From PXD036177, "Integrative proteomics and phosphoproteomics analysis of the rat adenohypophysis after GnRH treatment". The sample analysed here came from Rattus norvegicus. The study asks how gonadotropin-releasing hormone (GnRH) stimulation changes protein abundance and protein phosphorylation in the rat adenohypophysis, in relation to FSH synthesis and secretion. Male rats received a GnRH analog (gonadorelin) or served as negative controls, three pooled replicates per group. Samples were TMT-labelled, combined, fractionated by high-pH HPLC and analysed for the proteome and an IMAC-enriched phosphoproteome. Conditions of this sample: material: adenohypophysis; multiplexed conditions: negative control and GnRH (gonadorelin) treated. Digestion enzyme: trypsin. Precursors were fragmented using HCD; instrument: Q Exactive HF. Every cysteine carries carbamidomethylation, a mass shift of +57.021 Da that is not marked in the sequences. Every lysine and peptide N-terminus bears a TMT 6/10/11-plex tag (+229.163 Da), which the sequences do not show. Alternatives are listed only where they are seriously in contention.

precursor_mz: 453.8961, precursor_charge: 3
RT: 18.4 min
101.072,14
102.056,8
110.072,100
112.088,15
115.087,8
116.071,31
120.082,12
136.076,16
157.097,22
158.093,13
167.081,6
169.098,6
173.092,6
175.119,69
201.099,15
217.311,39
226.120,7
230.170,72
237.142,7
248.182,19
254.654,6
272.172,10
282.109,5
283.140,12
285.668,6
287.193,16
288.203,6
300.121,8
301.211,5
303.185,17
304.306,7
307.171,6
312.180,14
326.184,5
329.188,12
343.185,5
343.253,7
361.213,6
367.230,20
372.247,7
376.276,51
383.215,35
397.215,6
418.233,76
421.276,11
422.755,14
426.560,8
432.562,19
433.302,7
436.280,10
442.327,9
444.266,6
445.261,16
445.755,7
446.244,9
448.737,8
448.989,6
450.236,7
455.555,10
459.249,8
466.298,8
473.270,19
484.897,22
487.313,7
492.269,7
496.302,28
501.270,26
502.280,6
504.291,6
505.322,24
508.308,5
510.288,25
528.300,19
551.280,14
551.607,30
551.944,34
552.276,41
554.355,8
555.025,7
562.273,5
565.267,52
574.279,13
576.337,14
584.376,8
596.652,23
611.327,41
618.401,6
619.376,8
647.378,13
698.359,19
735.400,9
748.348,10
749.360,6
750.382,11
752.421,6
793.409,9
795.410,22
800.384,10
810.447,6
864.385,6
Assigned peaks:
175.119: y1 +R
312.180: y2 +H
383.215: y3 +A
496.302: y4 +L
611.327: y5 +D
698.359: y6 +S
795.410: y7 +P
361.213: b1 +M
418.233: b2 +G
565.267: b3 +M(+15.99)
749.360: b5 +PS
864.385: b6 +D
158.093: y1-NH3
501.270: b3-CH4SO
800.384: b6-CH4SO
432.562: parent-CH4SO(3+)
282.109: int. PSD-H2O
300.121: int. PSD
110.072: immonium H
112.088: immonium R-NH3
230.170: tag ion
Call: MGM(+15.99)PSDLAHR
Certainty: secure
Mods: oxidation on M3 | Calculated monoisotopic mass: 1358.6638 Da | Precursor mass error: +2.0 ppm | Matched intensity: 40% | Source protein: Pyrroline-5-carboxylate reductase 3 (Pycr3, Q5PQJ6) | Neutral mass: 1358.666 Da | Order not shown by the fragments: none